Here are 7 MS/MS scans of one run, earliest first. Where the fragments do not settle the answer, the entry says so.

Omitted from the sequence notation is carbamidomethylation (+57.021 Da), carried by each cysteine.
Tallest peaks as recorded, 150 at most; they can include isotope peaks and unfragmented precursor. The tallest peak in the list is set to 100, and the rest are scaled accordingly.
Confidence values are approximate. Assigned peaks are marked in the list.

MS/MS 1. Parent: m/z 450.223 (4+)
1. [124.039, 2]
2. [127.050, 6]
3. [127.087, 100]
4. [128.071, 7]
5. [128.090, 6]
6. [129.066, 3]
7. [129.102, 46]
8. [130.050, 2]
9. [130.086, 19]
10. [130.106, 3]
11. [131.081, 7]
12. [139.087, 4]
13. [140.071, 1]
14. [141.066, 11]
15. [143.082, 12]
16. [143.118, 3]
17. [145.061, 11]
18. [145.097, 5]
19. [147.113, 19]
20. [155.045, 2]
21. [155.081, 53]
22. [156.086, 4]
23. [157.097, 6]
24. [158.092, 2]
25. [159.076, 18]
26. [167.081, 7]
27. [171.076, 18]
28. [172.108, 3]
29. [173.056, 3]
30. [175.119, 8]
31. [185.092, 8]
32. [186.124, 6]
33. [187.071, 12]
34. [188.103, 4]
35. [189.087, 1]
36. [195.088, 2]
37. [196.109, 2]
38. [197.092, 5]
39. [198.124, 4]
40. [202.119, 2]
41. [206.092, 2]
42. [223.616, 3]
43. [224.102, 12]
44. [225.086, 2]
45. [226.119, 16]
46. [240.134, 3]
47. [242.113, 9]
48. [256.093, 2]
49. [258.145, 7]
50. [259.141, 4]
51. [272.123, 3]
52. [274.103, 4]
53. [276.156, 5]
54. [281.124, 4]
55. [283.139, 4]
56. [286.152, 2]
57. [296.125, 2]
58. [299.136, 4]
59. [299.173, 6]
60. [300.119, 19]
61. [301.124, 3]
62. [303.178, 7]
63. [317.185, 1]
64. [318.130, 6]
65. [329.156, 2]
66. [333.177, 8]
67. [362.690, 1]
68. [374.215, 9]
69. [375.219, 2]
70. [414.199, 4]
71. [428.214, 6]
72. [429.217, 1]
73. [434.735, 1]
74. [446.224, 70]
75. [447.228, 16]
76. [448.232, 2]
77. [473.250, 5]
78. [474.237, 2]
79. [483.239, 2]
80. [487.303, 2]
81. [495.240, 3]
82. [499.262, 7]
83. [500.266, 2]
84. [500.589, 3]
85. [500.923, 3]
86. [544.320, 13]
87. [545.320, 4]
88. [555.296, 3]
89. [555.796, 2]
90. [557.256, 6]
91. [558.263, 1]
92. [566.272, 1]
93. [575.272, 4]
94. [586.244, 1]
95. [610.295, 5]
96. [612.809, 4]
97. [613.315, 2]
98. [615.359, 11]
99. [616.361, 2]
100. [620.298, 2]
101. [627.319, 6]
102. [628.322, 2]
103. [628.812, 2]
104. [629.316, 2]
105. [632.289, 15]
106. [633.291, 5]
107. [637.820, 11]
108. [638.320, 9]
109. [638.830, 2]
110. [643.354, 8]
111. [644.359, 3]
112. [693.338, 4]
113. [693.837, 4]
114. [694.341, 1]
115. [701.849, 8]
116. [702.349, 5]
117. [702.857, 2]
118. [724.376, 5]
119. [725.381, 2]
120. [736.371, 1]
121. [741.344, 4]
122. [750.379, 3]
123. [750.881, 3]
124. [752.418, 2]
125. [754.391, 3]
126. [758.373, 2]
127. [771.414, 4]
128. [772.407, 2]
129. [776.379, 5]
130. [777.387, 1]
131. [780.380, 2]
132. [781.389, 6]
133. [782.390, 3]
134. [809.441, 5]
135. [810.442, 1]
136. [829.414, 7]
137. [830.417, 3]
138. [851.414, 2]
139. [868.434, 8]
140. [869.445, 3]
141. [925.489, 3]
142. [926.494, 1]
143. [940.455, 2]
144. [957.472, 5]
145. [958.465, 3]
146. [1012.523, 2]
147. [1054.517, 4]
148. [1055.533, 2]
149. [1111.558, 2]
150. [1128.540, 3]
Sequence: not identified

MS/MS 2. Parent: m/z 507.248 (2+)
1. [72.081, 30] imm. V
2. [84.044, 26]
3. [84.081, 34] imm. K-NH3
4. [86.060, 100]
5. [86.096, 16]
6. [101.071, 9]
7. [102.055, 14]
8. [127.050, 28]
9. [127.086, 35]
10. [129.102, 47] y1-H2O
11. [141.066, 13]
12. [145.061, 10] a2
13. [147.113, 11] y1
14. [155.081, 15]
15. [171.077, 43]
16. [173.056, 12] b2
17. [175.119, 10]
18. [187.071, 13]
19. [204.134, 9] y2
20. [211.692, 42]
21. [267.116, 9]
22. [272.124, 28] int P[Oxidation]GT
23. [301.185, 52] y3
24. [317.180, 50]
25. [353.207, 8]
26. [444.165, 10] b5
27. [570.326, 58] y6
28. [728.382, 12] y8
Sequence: GDP[Oxidation]GTP[Oxidation]GVPGK (confidence 0.35) or GDP[Oxidation]GTPGVP[Oxidation]GK (confidence 0.35) or other (confidence 0.30)
The site of the modification is ambiguous.

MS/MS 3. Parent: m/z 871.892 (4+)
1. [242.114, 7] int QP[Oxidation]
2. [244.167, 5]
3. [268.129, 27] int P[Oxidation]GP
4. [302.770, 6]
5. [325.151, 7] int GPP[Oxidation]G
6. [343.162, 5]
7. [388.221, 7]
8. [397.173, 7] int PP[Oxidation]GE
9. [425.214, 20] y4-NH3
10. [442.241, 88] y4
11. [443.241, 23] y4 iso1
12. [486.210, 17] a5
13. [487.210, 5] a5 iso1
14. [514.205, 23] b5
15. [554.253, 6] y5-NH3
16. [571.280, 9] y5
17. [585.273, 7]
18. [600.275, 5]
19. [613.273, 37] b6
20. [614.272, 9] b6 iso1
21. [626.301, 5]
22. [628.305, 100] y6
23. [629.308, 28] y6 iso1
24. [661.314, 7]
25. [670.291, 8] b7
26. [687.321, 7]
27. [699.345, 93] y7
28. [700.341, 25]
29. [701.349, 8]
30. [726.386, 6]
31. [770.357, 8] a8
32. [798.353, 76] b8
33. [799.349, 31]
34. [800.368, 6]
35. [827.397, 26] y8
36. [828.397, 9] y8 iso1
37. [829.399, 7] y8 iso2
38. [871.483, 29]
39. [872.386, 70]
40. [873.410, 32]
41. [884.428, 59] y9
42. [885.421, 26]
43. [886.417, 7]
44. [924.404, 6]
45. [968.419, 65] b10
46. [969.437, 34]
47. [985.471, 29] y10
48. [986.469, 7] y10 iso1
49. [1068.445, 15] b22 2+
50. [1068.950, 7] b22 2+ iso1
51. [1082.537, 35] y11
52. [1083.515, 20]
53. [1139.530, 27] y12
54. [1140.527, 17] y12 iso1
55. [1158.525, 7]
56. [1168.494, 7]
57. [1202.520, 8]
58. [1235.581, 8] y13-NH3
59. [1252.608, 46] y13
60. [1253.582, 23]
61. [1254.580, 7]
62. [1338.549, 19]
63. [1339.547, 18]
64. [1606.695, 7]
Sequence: GDFGHVGQP[Oxidation]GPP[Oxidation]GEDGERGAEGPP[Oxidation]GPTGQAGEP[Oxidation]GPR (confidence 0.35) or other (confidence 0.65)

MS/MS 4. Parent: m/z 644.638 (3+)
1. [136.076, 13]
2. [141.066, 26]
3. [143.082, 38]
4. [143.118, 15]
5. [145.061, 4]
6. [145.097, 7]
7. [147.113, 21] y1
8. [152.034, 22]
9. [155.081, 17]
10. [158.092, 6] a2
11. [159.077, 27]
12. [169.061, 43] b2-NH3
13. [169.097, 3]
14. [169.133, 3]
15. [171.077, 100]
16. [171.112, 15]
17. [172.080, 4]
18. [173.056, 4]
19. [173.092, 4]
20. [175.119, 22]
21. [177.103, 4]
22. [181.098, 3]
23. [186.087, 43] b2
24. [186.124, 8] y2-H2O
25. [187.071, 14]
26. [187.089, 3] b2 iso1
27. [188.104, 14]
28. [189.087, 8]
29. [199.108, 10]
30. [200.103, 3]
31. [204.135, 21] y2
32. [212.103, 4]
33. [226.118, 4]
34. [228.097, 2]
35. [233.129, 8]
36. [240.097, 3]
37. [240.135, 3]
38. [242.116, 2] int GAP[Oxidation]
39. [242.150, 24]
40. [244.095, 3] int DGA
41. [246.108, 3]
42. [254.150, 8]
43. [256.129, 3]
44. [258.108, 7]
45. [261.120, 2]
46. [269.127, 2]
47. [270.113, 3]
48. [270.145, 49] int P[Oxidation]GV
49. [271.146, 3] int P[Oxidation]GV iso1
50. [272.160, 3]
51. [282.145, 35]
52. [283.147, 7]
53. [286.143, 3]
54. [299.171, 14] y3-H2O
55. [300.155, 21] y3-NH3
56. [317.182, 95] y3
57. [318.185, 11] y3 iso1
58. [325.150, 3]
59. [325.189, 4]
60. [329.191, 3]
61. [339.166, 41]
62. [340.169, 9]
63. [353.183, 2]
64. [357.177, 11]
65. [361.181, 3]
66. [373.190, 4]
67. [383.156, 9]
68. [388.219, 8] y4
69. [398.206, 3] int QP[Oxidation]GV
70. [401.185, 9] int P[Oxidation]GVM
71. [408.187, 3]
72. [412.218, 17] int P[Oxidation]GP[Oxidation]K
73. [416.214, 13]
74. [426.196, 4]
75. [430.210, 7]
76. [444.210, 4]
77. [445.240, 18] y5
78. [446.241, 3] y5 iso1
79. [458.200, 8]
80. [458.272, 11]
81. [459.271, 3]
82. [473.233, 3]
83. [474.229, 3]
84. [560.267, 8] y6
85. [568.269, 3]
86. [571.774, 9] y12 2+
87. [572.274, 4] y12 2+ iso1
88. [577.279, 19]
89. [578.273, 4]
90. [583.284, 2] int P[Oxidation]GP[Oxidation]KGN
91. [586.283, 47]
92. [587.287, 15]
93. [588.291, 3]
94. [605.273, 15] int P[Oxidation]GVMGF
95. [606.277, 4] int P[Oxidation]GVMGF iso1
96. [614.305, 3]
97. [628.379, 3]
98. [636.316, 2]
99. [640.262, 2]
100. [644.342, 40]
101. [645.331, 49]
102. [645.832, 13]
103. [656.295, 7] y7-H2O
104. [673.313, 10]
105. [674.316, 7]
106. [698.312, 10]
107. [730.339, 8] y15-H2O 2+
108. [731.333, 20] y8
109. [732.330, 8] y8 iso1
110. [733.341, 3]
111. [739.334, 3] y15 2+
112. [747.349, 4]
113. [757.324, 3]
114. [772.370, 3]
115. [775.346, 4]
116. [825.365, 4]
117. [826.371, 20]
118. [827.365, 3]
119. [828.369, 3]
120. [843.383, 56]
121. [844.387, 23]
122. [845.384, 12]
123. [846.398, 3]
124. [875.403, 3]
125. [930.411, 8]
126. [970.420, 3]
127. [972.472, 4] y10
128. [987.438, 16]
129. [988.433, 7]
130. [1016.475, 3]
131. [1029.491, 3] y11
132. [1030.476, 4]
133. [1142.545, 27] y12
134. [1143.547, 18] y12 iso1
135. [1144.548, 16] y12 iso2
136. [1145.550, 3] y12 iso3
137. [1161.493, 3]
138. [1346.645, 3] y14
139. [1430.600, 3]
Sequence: GQP[Oxidation]GVMGFP[Oxidation]GP[Oxidation]KGNDGAP[Oxidation]GK (confidence 0.65) or GQPGVM[Oxidation]GFP[Oxidation]GP[Oxidation]KGNDGAP[Oxidation]GK (confidence 0.10) or other (confidence 0.25)
The site of the modification is ambiguous.

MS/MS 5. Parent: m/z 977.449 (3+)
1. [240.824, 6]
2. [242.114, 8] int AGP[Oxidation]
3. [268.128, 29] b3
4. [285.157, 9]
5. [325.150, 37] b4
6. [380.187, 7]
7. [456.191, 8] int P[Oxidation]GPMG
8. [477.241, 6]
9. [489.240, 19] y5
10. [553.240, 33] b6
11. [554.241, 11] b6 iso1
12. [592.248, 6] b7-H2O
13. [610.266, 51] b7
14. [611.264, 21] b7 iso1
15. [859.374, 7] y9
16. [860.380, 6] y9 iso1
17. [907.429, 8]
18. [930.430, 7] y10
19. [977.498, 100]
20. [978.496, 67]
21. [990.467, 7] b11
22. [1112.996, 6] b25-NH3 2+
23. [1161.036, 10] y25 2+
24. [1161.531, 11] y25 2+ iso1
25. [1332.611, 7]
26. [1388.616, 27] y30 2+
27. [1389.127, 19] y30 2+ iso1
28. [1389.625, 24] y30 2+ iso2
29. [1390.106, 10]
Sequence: GPP[Oxidation]GPMGPP[Oxidation]GLAGP[Oxidation]PGESGREGAP[Oxidation]GAEGSP[Oxidation]GR (confidence 0.15) or GPP[Oxidation]GPMGP[Oxidation]PGLAGPP[Oxidation]GESGREGAP[Oxidation]GAEGSP[Oxidation]GR (confidence 0.15) or GPP[Oxidation]GPMGPPGLAGP[Oxidation]P[Oxidation]GESGREGAP[Oxidation]GAEGSP[Oxidation]GR (confidence 0.05) or GPP[Oxidation]GPMGP[Oxidation]P[Oxidation]GLAGPPGESGREGAP[Oxidation]GAEGSP[Oxidation]GR (confidence 0.05) or other (confidence 0.60)
The site of the modification is ambiguous.

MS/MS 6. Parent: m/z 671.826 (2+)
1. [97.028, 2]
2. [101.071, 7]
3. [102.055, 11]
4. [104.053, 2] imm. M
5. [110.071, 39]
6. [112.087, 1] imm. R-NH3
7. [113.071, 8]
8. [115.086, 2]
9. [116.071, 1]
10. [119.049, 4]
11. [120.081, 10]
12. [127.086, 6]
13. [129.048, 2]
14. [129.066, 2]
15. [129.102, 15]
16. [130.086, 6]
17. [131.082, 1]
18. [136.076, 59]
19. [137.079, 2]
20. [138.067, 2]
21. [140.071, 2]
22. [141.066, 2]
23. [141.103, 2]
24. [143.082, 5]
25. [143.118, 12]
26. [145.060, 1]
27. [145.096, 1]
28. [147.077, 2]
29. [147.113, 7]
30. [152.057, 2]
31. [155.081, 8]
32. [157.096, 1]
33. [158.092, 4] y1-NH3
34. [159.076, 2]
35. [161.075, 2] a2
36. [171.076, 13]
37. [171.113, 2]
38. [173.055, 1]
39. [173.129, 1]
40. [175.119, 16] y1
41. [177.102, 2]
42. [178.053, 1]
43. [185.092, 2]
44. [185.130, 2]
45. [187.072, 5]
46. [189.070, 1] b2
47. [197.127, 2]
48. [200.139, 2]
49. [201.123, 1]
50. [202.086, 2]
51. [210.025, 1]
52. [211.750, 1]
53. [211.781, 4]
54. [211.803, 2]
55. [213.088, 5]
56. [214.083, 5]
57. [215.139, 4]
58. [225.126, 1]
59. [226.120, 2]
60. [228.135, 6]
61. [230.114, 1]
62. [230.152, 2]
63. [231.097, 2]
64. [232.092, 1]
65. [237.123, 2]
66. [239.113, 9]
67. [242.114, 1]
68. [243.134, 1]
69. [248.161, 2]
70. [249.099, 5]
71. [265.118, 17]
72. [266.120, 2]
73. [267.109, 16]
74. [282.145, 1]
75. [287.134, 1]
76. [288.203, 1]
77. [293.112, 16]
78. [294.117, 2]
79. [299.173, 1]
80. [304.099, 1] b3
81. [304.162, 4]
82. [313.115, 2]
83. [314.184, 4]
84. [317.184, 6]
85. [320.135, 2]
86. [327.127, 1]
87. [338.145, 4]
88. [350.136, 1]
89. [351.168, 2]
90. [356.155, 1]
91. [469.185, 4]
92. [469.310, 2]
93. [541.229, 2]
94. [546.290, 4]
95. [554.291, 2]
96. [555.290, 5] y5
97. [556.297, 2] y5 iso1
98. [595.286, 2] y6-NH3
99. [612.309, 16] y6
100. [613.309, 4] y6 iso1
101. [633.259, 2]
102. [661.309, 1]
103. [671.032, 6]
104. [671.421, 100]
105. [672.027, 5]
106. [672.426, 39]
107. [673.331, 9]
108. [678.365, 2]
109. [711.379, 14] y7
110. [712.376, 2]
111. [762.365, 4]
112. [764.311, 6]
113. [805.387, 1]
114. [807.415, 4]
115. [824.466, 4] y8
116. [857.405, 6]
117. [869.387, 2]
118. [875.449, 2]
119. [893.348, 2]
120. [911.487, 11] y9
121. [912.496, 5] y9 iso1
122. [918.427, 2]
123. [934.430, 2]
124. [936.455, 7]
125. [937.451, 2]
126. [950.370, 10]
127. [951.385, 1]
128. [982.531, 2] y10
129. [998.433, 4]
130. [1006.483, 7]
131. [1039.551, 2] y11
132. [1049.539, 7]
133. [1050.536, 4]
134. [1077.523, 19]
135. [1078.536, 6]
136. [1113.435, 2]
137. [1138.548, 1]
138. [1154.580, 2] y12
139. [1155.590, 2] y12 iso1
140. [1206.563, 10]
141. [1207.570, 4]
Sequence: GMDGASIVGPP[Oxidation]GP[Oxidation]R (confidence 0.20) or GMDGASIVGP[Oxidation]P[Oxidation]GPR (confidence 0.20) or other (confidence 0.60)
The site of the modification is ambiguous.

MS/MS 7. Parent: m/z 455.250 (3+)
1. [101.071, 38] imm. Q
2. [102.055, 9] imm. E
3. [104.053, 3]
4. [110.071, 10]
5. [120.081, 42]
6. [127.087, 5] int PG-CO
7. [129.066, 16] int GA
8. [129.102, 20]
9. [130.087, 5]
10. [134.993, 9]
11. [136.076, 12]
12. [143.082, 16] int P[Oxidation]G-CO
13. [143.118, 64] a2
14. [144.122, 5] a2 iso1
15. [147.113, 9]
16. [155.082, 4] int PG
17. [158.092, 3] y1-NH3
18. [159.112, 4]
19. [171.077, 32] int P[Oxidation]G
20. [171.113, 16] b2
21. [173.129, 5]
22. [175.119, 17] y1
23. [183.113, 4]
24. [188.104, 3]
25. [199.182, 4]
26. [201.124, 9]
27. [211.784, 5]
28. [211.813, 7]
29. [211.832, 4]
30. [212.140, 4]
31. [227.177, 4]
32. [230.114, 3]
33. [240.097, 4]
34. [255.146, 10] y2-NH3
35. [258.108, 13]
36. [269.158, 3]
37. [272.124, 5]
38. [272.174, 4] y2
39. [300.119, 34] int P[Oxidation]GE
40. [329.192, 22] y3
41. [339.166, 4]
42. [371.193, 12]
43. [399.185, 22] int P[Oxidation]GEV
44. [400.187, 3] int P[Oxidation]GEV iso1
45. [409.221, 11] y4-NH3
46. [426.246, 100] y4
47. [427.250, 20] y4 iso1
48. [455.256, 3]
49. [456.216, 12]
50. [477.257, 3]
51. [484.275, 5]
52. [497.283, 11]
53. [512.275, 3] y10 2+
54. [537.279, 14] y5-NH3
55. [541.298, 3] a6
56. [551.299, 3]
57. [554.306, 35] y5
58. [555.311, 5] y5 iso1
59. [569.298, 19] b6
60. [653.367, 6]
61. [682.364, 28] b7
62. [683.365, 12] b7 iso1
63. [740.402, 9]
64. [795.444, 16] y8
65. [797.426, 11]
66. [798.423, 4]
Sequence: GLP[Oxidation]GEVLGAQPGPR (confidence 0.70) or other (confidence 0.30)

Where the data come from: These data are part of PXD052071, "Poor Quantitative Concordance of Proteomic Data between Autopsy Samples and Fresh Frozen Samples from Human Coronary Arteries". Sampled organism(s): Homo sapiens. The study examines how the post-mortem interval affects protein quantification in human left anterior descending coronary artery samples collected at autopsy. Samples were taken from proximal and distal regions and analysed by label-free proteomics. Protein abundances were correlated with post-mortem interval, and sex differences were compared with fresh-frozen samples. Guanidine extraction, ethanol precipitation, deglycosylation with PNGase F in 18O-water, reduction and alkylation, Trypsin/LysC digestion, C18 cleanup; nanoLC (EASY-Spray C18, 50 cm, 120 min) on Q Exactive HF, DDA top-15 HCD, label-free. Recorded for this sample: material: left anterior descending coronary artery, proximal segment. Proteins were cut into peptides with trypsin. MS instrument: Q Exactive HF | fragmentation: HCD.